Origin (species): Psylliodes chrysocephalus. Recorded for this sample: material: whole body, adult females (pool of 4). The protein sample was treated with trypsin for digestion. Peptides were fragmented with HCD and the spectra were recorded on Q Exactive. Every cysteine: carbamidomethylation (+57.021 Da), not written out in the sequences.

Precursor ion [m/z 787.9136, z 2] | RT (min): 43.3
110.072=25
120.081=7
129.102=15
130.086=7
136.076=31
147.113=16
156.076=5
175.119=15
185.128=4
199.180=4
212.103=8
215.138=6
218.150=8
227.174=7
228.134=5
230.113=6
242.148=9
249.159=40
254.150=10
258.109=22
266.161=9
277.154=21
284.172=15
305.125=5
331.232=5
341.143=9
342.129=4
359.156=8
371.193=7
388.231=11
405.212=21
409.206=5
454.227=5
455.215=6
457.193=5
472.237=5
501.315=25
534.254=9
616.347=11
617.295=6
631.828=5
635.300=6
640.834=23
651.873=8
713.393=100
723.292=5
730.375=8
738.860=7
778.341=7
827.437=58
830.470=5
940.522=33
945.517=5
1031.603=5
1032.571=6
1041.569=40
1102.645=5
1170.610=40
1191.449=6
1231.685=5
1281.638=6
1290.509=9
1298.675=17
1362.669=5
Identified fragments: {"136.076": "imm Y", "175.119": "y_1", "212.103": "internal-NP", "215.138": "internal-TL", "228.134": "internal-LN", "230.113": "internal-QE-28", "242.148": "internal-LQ", "249.159": "a_2", "258.109": "internal-QE", "277.154": "b_2", "341.143": "internal-QET-18", "359.156": "internal-QET", "371.193": "internal-LQE", "388.231": "y_3", "405.212": "b_3", "472.237": "internal-LQET", "501.315": "y_4", "534.254": "b_4", "616.347": "y_5", "617.295": "b_5-18", "635.300": "b_5", "640.834": "y_11-18^2", "713.393": "y_6", "730.375": "b_6-18", "827.437": "y_7", "940.522": "y_8", "1041.569": "y_9", "1170.610": "y_10", "1281.638": "y_11-17", "1298.675": "y_11"}
Candidates, best first:
- YLQETLNPDINVR [99%]
PTMs: none
Chemical formula: C69H111N19O23
Calculated monoisotopic mass: 1573.8100 Da
Precursor error: +1.7 ppm
Bonds covered: 10 of 12
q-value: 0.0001
Source protein: Exportin-2 (PSYICH_LOCUS1093, A0A9P0CFQ9)
Protein positions: 14-26
Protein's organism: Psylliodes chrysocephalus
Neutral mass: 1573.813 Da
Residues whose order the peaks leave open: Y1-L2, N11-V12